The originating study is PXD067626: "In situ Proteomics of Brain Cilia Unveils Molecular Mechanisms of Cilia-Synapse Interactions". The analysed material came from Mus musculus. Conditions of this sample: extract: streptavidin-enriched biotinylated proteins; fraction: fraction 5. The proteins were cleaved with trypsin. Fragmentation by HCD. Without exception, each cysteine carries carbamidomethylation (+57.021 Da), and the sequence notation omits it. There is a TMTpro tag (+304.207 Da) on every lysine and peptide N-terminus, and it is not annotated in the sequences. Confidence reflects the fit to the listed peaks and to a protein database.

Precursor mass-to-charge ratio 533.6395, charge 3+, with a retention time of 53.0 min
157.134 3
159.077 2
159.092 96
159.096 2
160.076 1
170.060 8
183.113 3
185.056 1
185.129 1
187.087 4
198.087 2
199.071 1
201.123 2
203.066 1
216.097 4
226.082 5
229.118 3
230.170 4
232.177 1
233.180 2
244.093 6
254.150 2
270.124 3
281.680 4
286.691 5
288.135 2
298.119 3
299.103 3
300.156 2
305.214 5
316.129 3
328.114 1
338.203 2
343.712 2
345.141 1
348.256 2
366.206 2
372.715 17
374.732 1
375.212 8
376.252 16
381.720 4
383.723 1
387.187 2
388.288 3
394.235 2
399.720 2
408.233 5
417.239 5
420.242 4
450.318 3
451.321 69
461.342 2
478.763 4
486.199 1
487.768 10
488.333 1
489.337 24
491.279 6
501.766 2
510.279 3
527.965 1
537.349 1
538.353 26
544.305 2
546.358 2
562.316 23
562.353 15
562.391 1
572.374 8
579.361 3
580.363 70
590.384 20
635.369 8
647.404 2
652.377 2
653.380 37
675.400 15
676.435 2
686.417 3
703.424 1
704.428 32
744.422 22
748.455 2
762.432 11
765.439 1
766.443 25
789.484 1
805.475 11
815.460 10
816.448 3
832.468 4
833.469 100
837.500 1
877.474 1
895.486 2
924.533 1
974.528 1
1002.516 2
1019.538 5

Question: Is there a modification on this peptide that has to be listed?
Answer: Nope.

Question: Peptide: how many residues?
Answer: Its length is 8 residues.

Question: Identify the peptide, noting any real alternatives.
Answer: ALTNEWEK
Reliability: 99%
Competing matches: none in contention

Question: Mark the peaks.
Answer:
  833.469 b_5
  159.092 immonium W
  580.363 y_2
  451.321 y_1
  704.428 b_4
  766.443 y_3
  489.337 b_2
  590.384 b_3
  376.252 b_1
  562.353 y_2-H2O
  805.475 a_5
  815.460 b_5-H2O
  572.374 b_3-H2O
  375.212 y_3-NH3(2+)
  244.093 internal NE
  226.082 internal NE-H2O
  305.214 tag ion
  281.680 y_2-H2O(2+)
  216.097 internal TN
  816.448 b_5-NH3
  686.417 b_4-H2O
  298.119 internal EW-H2O
  316.129 internal EW
  288.135 internal EW-CO
  198.087 internal TN-H2O
  1002.516 b_6-NH3
  895.486 y_4
  676.435 a_4
  461.342 a_2
  348.256 a_1
  877.474 y_4-H2O
  383.723 y_3(2+)
  345.141 internal TNE
  527.965 precursor-NH3(3+)
  562.391 a_3

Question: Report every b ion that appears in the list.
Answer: b1, b2, b3, b4 and b5.